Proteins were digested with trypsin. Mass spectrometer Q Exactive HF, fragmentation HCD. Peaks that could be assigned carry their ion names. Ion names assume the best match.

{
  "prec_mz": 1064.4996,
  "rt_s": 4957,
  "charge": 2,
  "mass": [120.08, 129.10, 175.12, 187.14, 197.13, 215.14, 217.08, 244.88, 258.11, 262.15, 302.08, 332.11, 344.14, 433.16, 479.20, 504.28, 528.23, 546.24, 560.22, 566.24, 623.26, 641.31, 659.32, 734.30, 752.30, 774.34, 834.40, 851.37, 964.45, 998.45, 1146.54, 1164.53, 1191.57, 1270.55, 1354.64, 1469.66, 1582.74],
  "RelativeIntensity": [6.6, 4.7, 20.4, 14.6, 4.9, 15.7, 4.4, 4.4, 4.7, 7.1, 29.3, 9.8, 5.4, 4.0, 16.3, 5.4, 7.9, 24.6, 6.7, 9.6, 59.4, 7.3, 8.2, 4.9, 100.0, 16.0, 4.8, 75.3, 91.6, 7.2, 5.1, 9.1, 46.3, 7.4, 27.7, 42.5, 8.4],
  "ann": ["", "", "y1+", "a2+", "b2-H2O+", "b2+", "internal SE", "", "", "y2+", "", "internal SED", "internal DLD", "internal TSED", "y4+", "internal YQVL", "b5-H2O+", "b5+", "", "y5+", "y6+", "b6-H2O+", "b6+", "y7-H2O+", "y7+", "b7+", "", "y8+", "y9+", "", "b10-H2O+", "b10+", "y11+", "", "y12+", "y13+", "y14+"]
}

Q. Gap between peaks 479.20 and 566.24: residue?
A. It works out to 87.04, which fits serine (S) (residue mass 87.03).

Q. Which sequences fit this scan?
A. LTSEDLDYQVLVEGSGC(cam)SR - 99%